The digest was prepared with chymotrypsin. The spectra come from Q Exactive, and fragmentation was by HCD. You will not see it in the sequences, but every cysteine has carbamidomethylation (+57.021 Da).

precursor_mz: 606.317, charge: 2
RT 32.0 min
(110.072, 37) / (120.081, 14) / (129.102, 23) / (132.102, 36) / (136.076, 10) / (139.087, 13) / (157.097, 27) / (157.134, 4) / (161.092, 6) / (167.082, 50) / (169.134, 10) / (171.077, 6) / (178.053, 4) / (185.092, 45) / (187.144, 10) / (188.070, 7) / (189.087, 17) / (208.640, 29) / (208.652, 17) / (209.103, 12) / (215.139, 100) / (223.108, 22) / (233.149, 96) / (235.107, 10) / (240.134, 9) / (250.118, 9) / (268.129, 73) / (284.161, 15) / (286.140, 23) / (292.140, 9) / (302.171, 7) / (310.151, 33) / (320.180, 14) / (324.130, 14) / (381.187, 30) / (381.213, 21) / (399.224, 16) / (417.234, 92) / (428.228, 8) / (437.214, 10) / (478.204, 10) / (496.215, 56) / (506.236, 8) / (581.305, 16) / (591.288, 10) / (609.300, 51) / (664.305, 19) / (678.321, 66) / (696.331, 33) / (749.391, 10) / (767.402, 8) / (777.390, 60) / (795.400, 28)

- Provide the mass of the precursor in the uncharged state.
  1210.619 Da, found by subtracting 1.00728 from the m/z and multiplying the difference by 2.

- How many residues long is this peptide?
  Length: 12 residues.

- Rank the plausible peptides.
  ATHADISVPSTL [high]

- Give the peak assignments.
  215.139: y2-H2O; 233.149: y2; 417.234: y4; 268.129: internal PST-H2O; 678.321: b7-H2O; 777.390: b8-H2O; 496.215: b5; 609.300: b6; 167.082: internal PS-H2O; 185.092: internal PS; 110.072: H immonium; 132.102: y1; 696.331: b7; 310.151: b3; 381.187: b4; 795.400: b8; 157.097: internal PS-CO; 286.140: internal PST; 189.087: internal ST; 581.305: a6; 399.224: y4-H2O; 284.161: internal SVP; 324.130: internal HAD; 320.180: y3; 209.103: internal HA; 478.204: b5-H2O; 591.288: b6-H2O; 437.214: internal HADI; 292.140: b3-H2O; 767.402: a8; 302.171: y3-H2O; 171.077: internal ST-H2O; 161.092: internal ST-CO

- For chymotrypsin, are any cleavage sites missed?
  None.

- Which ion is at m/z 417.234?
  m/z 417.234 represents y4, namely the last 4 residues (PSTL), charge 1+.

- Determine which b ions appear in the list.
  b3, b4, b5, b6, b7 and b8.

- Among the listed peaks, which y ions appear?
  y1, y2, y3 and y4.